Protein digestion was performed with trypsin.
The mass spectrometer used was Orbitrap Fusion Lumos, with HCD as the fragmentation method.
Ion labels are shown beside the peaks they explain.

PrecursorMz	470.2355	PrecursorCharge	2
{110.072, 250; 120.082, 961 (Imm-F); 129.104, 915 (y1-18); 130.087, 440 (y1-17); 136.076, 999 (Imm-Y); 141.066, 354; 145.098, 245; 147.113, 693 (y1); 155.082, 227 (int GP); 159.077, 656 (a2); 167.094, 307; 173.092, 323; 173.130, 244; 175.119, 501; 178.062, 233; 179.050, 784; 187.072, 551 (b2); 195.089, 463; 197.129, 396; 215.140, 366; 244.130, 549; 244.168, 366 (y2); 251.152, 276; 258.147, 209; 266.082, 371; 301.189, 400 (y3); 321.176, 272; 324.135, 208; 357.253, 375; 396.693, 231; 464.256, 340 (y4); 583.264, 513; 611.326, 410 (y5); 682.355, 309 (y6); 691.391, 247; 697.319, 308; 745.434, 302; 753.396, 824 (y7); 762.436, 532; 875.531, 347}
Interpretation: GEAAFYGPK - 0.99
Modifications: none; Calculated mass: 938.4498 Da; Error: +7.1 ppm; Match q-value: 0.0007; Neutral mass: 938.456 Da